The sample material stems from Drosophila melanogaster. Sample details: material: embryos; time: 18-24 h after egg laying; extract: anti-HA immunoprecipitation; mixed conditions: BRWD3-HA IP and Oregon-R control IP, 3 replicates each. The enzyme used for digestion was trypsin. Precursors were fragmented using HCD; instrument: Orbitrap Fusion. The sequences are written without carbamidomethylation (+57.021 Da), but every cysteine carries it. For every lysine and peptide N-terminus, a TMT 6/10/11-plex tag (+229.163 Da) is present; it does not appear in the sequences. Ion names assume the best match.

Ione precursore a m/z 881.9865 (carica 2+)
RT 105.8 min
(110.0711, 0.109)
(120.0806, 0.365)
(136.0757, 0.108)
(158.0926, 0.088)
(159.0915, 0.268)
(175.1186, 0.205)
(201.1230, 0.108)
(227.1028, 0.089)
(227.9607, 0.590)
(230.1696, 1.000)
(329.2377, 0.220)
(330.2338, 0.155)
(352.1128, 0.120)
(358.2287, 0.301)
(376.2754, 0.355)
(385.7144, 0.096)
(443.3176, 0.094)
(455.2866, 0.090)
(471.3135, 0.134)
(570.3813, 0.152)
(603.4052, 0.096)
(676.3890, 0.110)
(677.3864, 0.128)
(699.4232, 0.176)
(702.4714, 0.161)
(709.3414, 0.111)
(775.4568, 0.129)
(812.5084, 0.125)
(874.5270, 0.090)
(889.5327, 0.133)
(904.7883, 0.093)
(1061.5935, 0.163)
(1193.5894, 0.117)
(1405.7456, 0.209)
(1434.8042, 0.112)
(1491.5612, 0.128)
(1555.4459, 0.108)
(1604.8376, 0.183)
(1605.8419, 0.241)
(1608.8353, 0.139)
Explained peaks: y1 +R (175.12), y5 (709.34), y9 (1193.59), y11 +LV (1405.75), b1 +Q (358.23), b2 +L (471.31), b3 +V (570.38), b4 +E (699.42), b5 +L (812.51), y1-17 (158.09), a1 (330.23), a2 (443.32), internal LVEL (455.29), imm F (120.08), imm W (159.09), intact tag (230.17)
ID: QLVELLESWNFR
Posterior probability: 0.99
Error: -1.8 ppm | Precursor neutral mass: 1761.958 Da | Residues whose order the peaks leave open: L6-E7, S8-F11